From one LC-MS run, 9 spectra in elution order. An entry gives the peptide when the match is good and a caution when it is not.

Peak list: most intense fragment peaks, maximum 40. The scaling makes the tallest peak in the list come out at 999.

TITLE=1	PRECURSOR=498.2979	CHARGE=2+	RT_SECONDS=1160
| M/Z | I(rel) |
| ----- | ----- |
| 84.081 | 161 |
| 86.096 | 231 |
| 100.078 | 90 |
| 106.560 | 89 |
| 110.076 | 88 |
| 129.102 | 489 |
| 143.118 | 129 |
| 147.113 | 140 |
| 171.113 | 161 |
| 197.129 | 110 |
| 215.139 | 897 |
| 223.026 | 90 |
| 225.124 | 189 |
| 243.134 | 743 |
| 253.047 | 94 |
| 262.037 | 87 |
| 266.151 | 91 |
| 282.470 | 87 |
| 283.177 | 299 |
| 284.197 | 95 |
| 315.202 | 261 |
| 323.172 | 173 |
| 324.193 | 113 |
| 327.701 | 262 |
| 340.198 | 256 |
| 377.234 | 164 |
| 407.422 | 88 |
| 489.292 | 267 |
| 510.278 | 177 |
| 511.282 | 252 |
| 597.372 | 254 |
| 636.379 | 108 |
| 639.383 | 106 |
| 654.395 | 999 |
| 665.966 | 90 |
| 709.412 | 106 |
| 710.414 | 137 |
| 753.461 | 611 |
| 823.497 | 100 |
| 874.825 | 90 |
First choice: ELVGPK[+57.0215]PAK
How sure: likely
Competing matches: none close
Annotation: {"y1 +K": 147.11, "y3 +PA": 315.20, "y5 +PK[+57.0215]": 597.37, "y6 +G": 654.40, "y6^2+": 327.70, "y7 +V": 753.46, "y7^2+": 377.23, "b2 +EL": 243.13, "y1-H2O": 129.10, "b2-H2O": 225.12, "b3-H2O": 324.19, "a2": 215.14, "prec-H2O^2+": 489.29, "int. PK[+57.0215]": 283.18, "int. GPK[+57.0215]": 340.20, "imm(K-NH3)": 84.08, "imm(L/I)": 86.10}

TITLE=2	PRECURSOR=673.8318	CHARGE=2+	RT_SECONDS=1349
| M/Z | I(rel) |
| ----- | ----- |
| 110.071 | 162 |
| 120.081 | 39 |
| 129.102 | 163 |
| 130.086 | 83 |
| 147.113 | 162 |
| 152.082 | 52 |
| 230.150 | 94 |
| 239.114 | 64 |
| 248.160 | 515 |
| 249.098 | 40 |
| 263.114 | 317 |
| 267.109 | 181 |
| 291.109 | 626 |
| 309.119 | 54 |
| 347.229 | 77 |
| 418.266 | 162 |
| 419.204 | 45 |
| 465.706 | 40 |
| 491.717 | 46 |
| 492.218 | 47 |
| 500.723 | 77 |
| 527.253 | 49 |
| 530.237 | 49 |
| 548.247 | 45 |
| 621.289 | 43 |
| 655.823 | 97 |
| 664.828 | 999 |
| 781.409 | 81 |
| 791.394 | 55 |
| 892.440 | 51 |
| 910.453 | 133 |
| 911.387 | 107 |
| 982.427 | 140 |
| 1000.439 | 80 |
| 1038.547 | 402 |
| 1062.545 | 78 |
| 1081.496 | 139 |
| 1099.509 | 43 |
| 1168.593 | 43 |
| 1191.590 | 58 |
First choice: [+42.0106]-HEKETFDAVTK
How sure: likely
Competing matches: none close
Annotation: {"y1 +K": 147.11, "y2 +T": 248.16, "y3 +V": 347.23, "y4 +A": 418.27, "y7 +TFD": 781.41, "y8 +E": 910.45, "y9 +K": 1038.55, "b2 +[+42.0106]-HE": 309.12, "b8": 1000.44, "b8^2+": 500.72, "b9 +V": 1099.51, "y1-H2O": 129.10, "y1-NH3": 130.09, "y2-H2O": 230.15, "y8-H2O": 892.44, "b2-H2O": 291.11, "b3-H2O": 419.20, "b4-H2O": 548.25, "b7-H2O": 911.39, "b8-H2O": 982.43, "b8-H2O^2+": 491.72, "b9-H2O": 1081.50, "a1": 152.08, "prec-H2O^2+": 664.83, "imm(H)": 110.07, "imm(F)": 120.08, "b8-H2O^2+ isotope": 492.22}

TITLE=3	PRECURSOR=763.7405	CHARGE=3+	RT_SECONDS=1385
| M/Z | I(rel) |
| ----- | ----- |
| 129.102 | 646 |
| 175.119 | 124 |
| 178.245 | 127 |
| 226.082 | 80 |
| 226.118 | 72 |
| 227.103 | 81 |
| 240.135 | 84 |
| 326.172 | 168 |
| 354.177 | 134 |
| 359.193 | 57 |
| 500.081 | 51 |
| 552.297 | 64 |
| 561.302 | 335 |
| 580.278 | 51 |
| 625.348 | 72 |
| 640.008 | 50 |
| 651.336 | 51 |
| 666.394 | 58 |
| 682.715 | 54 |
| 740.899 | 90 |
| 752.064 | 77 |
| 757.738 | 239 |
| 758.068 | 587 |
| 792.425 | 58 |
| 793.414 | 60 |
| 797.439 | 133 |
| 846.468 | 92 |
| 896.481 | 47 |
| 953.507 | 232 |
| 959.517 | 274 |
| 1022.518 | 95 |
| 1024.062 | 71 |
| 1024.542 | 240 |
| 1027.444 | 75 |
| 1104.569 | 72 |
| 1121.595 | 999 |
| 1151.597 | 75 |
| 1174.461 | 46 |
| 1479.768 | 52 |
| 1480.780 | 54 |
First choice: QDKPEVITEKPAGTETVYKR
How sure: confident
Competing matches: none close
Precursor error: -0.7 ppm
Annotation: {"y1 +R": 175.12, "y5": 666.39, "y7 +TE": 896.48, "y8 +G": 953.51, "y9 +A": 1024.54, "y10 +P": 1121.60, "y10^2+": 561.30, "y11^2+ +K": 625.35, "y13 +TE": 1479.77, "y15^2+ +VI": 846.47, "y17^2+ +PE": 959.52, "y18^3+ +K": 682.72, "y10-NH3": 1104.57, "y10-H2O^2+": 552.30, "b2-H2O": 226.08, "b3-H2O": 354.18, "b4-H2O^2+": 226.12, "b5-H2O": 580.28, "b7-H2O": 792.43, "b7-NH3": 793.41, "b9-H2O": 1022.52, "b10-NH3": 1151.60, "prec-H2O^3+": 757.74, "prec-NH3^3+": 758.07, "int. PE": 227.10, "int. PEV": 326.17, "int. TEK": 359.19, "y13 isotope": 1480.78}

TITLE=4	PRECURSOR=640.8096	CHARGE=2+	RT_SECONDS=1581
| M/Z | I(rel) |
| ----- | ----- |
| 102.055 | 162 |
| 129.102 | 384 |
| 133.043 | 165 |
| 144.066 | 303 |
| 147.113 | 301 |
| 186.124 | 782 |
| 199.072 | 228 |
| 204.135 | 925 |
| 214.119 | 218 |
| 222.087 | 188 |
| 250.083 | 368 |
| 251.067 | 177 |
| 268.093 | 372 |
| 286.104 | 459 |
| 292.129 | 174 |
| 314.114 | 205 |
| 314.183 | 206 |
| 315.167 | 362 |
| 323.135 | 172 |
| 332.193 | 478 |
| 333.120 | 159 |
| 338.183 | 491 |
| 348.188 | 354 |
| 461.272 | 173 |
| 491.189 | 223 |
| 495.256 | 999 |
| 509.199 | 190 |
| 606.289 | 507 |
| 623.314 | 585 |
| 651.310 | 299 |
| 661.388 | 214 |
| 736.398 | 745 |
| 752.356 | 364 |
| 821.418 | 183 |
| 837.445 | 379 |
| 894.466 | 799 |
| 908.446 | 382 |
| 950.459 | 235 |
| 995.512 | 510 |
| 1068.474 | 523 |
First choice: [+42.0106]-ENTGTLQYQGK
How sure: probable
Competing matches: none close
Precursor error: +0.2 ppm
Annotation: {"y1 +K": 147.11, "y2 +G": 204.14, "y3 +Q": 332.19, "y4 +Y": 495.26, "y5 +Q": 623.31, "y6 +L": 736.40, "y7 +T": 837.45, "y8 +G": 894.47, "y9 +T": 995.51, "b2 +[+42.0106]-EN": 286.10, "y1-H2O": 129.10, "y2-H2O": 186.12, "y3-H2O": 314.18, "y3-NH3": 315.17, "y5-NH3": 606.29, "b2-H2O": 268.09, "a1": 144.07, "int. QY": 292.13, "imm(E)": 102.06}

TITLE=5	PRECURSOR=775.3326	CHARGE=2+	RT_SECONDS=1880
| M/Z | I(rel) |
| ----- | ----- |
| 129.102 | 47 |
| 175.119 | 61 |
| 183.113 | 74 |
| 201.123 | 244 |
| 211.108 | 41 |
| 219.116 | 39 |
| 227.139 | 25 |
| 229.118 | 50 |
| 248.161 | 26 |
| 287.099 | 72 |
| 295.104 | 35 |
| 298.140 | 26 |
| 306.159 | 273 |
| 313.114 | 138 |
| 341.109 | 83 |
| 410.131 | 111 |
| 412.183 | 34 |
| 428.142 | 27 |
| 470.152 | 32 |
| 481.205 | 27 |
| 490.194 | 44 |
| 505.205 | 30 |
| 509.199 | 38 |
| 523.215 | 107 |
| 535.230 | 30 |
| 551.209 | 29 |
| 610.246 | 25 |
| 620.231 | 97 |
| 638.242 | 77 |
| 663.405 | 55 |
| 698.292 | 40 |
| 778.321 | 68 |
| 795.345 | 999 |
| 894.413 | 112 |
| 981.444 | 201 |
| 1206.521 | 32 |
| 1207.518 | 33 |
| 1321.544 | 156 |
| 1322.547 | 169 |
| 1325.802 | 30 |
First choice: EVDN[-17.0265]GASVPYNDMR
How sure: likely
Competing matches: none close
Annotation: {"y1 +R": 175.12, "y2 +M": 306.16, "y4 +ND": 535.23, "y5 +Y": 698.29, "y6 +P": 795.35, "y7 +V": 894.41, "y8 +S": 981.44, "y11 +N[-17.0265]GA": 1206.52, "y12 +D": 1321.54, "b2 +EV": 229.12, "y6-NH3": 778.32, "b2-H2O": 211.11, "b6-H2O": 551.21, "b7-H2O": 638.24, "a2": 201.12, "int. N[-17.0265]GAS": 313.11, "int. DN[-17.0265]GA": 341.11, "int. PYND": 490.19, "y11 isotope": 1207.52, "y12 isotope": 1322.55}

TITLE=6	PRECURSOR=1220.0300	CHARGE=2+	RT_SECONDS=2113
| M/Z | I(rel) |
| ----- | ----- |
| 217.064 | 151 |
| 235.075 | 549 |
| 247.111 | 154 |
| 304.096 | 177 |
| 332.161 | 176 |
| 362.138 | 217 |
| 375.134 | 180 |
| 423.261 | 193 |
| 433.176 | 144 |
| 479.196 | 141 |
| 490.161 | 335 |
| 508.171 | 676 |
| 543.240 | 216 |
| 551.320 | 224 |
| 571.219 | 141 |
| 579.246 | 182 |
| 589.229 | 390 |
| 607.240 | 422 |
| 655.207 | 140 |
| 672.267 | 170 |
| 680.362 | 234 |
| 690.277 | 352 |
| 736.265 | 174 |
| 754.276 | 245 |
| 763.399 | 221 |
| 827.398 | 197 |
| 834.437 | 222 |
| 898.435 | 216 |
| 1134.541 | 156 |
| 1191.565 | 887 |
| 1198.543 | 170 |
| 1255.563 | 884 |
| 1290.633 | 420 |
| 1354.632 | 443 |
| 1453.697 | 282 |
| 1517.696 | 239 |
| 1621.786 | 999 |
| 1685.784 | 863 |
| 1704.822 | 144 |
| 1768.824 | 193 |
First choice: MSSADVM[+31.9898]PAYVGGNEAM[+15.9949]EQYLK
How sure: unlikely
Competing matches: none close
Annotation: {"y3 +YLK": 423.26, "y4 +Q": 551.32, "y5 +E": 680.36, "y6 +M[+15.9949]": 827.40, "y7 +A": 898.44, "y10 +GNE": 1198.54, "y11 +G": 1255.56, "y12 +V": 1354.63, "y13 +Y": 1517.70, "y15 +PA": 1685.78, "b7": 754.28, "y6-CH4SO": 763.40, "y7-CH4SO": 834.44, "y10-CH4SO": 1134.54, "y11-CH4SO": 1191.57, "y12-CH4SO": 1290.63, "y13-CH4SO": 1453.70, "y15-CH4SO": 1621.79, "b7-H2O": 736.27, "int. PAY": 332.16}

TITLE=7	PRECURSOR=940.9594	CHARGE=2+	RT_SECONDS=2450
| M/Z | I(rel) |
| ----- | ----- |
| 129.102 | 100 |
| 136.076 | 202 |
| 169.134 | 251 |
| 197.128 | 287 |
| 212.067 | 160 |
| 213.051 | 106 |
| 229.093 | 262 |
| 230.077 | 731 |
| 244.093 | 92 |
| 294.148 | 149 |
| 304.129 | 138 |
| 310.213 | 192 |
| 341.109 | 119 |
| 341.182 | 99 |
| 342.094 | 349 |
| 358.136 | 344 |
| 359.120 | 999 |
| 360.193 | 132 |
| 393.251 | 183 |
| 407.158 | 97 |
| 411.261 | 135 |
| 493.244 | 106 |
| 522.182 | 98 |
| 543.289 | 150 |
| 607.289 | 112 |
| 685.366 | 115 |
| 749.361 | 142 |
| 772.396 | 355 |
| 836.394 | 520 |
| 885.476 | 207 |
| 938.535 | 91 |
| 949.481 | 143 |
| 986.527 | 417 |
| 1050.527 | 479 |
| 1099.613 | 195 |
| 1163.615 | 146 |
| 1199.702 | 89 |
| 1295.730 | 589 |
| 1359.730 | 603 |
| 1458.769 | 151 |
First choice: NN[+0.9840]EYPVITISAANAQM[+15.9949]K
How sure: possible
Competing matches: N[+0.9840]NEYPVITISAANAQM[+15.9949]K, possible
These differ only in where the modification sits.
Annotation, taking the likeliest candidate: {"y2 +M[+15.9949]K": 294.15, "y4 +AQ": 493.24, "y5 +N": 607.29, "y7 +AA": 749.36, "y8 +S": 836.39, "y9 +I": 949.48, "y10 +T": 1050.53, "y11 +I": 1163.62, "y13 +PV": 1359.73, "b2 +NN[+0.9840]": 230.08, "b3 +E": 359.12, "b4 +Y": 522.18, "y1-H2O": 129.10, "y5-CH4SO": 543.29, "y7-CH4SO": 685.37, "y8-CH4SO": 772.40, "y9-CH4SO": 885.48, "y10-CH4SO": 986.53, "y11-CH4SO": 1099.61, "y13-CH4SO": 1295.73, "b2-H2O": 212.07, "b2-NH3": 213.05, "b3-H2O": 341.11, "b3-NH3": 342.09, "int. PV-CO": 169.13, "int. PV": 197.13, "int. PVI": 310.21, "int. YPV": 360.19, "int. PVIT": 411.26, "imm(Y)": 136.08}

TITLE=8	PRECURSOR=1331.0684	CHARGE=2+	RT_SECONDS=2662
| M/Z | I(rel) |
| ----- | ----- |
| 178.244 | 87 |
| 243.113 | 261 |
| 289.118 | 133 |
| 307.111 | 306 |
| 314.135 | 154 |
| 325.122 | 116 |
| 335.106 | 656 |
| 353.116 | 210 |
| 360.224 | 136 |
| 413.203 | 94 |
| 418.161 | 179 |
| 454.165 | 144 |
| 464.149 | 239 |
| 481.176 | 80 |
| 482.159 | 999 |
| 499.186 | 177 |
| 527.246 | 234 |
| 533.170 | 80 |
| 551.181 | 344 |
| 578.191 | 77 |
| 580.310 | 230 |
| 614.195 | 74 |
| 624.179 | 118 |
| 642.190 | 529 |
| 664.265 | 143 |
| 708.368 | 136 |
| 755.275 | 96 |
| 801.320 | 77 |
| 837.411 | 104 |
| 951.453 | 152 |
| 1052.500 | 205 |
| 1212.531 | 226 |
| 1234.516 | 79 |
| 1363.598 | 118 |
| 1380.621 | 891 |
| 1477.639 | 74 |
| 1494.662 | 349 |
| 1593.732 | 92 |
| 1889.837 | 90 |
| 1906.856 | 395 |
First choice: [+42.0106]-M[+15.9949]YEC[+57.0215]LPTDVNPAC[+57.0215]TNEQGYNVK
How sure: probable
Competing matches: none close
Precursor error: +1.1 ppm
Annotation: {"y3 +NVK": 360.22, "y5 +GY": 580.31, "y6 +Q": 708.37, "y7 +E": 837.41, "y8 +N": 951.45, "y9 +T": 1052.50, "y10 +C[+57.0215]": 1212.53, "y12 +PA": 1380.62, "y13 +N": 1494.66, "y14 +V": 1593.73, "y17 +PTD": 1906.86, "b2 +[+42.0106]-M[+15.9949]Y": 353.12, "b3 +E": 482.16, "b4 +C[+57.0215]": 642.19, "b5 +L": 755.28, "y12-NH3": 1363.60, "y13-NH3": 1477.64, "y17-NH3": 1889.84, "b2-CH4SO": 289.12, "b2-H2O": 335.11, "b3-CH4SO": 418.16, "b3-H2O": 464.15, "b4-CH4SO": 578.19, "b4-H2O": 624.18, "a2": 325.12, "a3": 454.17, "a4": 614.20, "int. PTD": 314.14, "int. PTDV": 413.20, "int. PTDVN": 527.25}

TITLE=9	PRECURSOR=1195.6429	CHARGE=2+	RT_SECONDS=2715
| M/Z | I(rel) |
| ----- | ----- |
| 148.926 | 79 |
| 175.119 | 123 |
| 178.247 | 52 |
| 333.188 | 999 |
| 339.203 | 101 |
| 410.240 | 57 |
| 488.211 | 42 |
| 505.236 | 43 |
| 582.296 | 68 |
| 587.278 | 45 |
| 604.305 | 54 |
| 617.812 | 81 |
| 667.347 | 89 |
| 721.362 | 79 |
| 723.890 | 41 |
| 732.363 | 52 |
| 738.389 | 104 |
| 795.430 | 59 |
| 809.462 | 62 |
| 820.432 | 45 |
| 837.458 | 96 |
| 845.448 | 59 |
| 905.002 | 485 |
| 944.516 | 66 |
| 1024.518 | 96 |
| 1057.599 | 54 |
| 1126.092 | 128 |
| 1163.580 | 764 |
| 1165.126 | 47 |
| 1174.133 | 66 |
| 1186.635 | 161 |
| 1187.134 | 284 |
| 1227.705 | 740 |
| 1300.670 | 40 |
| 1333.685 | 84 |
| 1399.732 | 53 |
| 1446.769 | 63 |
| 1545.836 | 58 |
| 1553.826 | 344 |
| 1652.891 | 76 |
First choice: LAQTGD[-18.0106]RVPNDAIIVLQVGDGTR
How sure: unlikely
Competing matches: LAQTGDRVPND[-18.0106]AIIVLQVGDGTR, unlikely; LAQT[-18.0106]GDRVPNDAIIVLQVGDGTR, unlikely
These differ only in where the modification sits.
Annotation, taking the likeliest candidate: {"y1 +R": 175.12, "y3 +GT": 333.19, "y5 +GD": 505.24, "y6 +V": 604.31, "y7 +Q": 732.36, "y8 +L": 845.45, "y9 +V": 944.52, "y10 +I": 1057.60, "b13": 1333.69, "b13^2+": 667.35, "b14 +I": 1446.77, "b14^2+": 723.89, "b15 +V": 1545.84, "y5-NH3": 488.21, "y6-NH3": 587.28, "prec-H2O^2+": 1186.64, "prec-NH3^2+": 1187.13}

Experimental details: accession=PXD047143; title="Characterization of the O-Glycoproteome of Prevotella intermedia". The specimen is from Prevotella intermedia ATCC 25611 = DSM 20706. Sample conditions: strain: ATCC 25611. Enzymatic digestion was performed using trypsin. The peptides were measured on Orbitrap Fusion Lumos.